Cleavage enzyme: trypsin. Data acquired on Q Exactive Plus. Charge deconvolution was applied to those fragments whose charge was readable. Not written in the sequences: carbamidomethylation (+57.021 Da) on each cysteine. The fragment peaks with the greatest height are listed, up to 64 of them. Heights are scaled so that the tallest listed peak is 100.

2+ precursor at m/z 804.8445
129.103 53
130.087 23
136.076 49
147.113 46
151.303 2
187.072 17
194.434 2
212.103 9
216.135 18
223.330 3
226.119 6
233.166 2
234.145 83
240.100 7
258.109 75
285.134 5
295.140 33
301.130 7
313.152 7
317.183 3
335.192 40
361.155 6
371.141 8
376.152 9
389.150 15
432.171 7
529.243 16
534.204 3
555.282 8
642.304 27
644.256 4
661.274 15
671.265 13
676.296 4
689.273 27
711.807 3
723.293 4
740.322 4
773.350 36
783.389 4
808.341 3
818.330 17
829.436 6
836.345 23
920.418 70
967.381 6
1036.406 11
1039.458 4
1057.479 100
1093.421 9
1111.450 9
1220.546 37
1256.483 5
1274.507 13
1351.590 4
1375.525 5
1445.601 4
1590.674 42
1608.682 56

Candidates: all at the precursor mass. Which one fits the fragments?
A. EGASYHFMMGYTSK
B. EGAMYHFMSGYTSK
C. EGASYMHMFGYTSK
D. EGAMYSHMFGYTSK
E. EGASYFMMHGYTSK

Answer: B
Count the b and y ions that match: 13 for A, 22 for B, 13 for C, 17 for D and 13 for E.

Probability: 99%
Peak annotations: {"y1": 147.113, "y2": 234.145, "y3": 335.192, "y5": 555.282, "y6": 642.304, "y7": 773.350, "y8": 920.418, "y9": 1057.479, "y9 2+": 529.243, "y10": 1220.546, "y11": 1351.590, "y11 2+": 676.296, "y12 2+": 711.807, "y13 2+": 740.322, "b2": 187.072, "b3": 258.109, "b4": 389.150, "b6": 689.273, "b7": 836.345, "b8": 967.381, "b10": 1111.450, "b11": 1274.507, "y1-H2O": 129.103, "y1-NH3": 130.087, "y2-H2O": 216.135, "y3-H2O": 317.183, "y9-H2O": 1039.458, "b3-H2O": 240.100, "b4-H2O": 371.141, "b5-H2O": 534.204, "b6-H2O": 671.265, "b7-H2O": 818.330, "b9-H2O": 1036.406, "b10-H2O": 1093.421, "b11-H2O": 1256.483, "a4": 361.155, "a6": 661.274, "a7": 808.341, "p": 1608.682, "internal-HF": 285.134, "internal-YH": 301.130, "internal-MYH": 432.171, "imm. Y": 136.076}